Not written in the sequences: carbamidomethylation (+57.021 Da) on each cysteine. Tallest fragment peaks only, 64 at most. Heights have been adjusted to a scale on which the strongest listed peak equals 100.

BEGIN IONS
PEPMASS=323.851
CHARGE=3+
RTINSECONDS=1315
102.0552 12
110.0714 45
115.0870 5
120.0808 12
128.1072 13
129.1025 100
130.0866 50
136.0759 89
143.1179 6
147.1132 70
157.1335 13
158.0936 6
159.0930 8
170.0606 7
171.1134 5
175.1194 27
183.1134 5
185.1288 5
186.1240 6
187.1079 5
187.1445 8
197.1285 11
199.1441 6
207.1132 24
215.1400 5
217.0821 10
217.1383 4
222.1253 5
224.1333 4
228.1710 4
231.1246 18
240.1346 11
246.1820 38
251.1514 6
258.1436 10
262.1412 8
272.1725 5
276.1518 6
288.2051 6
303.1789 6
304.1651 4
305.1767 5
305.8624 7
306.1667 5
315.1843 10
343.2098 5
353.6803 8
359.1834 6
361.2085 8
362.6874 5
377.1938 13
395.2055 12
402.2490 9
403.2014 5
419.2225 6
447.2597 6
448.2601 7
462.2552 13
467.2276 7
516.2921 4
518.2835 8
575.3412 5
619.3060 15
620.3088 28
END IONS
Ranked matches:
1. (ac)-SKHITDVK | likely, 75%
Precursor neutral mass: 968.531 Da
Fragment annotation: y1 +K 147.11 | y2 +V 246.18 | y3 +D 361.21 | y4 +T 462.26 | y5 +I 575.34 | b2 +(ac)-SK 258.14 | b3 +H 395.21 | b5^2 +IT 305.18 | b6^2 +D 362.69 | y1-H2O 129.10 | y1-NH3 130.09 | y2-H2O 228.17 | b2-H2O 240.13 | b3-H2O 377.19 | b6-H2O^2 353.68 | a1 102.06 | int. HITD 467.23 | imm H 110.07

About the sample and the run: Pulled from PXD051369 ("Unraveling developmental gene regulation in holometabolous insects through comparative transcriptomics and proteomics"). The analysed material came from Bombyx mori. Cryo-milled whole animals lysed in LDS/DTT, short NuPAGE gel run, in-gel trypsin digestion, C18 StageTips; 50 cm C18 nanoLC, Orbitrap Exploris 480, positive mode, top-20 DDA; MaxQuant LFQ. Recorded for this sample: material: whole animal; time: pupa, day 3 post-pupation; stage: pupa. Proteins were cut into peptides with trypsin. Instrument and fragmentation method: Orbitrap Exploris 480, HCD.